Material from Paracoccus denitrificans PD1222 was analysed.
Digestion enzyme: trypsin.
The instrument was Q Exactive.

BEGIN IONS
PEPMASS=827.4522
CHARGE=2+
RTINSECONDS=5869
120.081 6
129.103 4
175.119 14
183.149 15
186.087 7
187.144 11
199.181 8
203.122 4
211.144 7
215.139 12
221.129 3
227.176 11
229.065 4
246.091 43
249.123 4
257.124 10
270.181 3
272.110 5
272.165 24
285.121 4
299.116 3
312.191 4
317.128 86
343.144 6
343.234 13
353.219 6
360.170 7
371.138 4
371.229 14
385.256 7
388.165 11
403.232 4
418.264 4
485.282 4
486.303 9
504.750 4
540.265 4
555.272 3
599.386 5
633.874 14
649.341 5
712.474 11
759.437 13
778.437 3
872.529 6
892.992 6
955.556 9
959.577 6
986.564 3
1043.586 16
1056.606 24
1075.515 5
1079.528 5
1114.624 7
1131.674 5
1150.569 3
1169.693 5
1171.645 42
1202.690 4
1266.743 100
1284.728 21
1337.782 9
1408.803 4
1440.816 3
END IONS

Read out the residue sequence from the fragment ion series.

A precursor at m/z 827.4522 with charge 2+ means a neutral mass of 1652.890 Da.

With water plus a proton (19.018) as the starting point, the y ladder from the C-terminus reads:
y1 175.119: +156.101 = R
y3 385.256: +210.137 = a gap, perhaps L/I + P
y4 486.303: +101.047 = T
y5 599.386: +113.083 = L/I
y6 712.474: +113.088 = L/I
y8 955.556: +243.082 = a gap, perhaps D + Q, or E + N, or G + W
y9 1056.606: +101.050 = T
y10 1169.693: +113.087 = L/I
y11 1266.743: +97.050 = P
y12 1337.782: +71.039 = A
From the final y ion to the whole peptide (MH+): 316.12 = a gap, perhaps C(+57.02) + R

Reading from the N-terminal end, the b series starts at a proton (1.007):
b2 246.091: +245.084 = a gap, perhaps M + N
b3 317.128: +71.037 = A
b4 388.165: +71.037 = A

Reading, N- to C-terminus: {245.084}AAPLT{243.082}LLT{210.137}R (unresolved stretches are given as masses). Any L could be I.

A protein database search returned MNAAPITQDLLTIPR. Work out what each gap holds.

The gap of 245.084 is MN, calculated 245.083.
The gap of 243.082 is QD, calculated 243.086.
The gap of 210.137 is IP, calculated 210.137.
Total: 1652.892 Da calculated, 1652.890 Da from the precursor.

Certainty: confident
Ions assigned: y1 (175.119); int PI-CO (183.149); int NA (186.087); int LL-CO (199.181); int PI (211.144); int LL (227.176); b2-NH3 (229.065); b2 (246.091); int NAA (257.124); b3-H2O (299.116); int PIT (312.191); b3 (317.128); int AAPI (353.219); a4 (360.170); b4-NH3 (371.138); y3 (385.256); b4 (388.165); y4 (486.303); y5 (599.386); y11(2+) (633.874); y6 (712.474); y8 (955.556); y9 (1056.606); y10 (1169.693); y11 (1266.743); y12 (1337.782)
Apparently also in the isolation window: TLGVIGAGNIGSIVIDR/2 at m/z 827.98, with b2 (215.139); b4 (371.229); y3 (403.232); y7 (759.437); y9 (986.564); y10 (1043.586); y11 (1114.624); y12 (1171.645); y13 (1284.728); y15 (1440.816)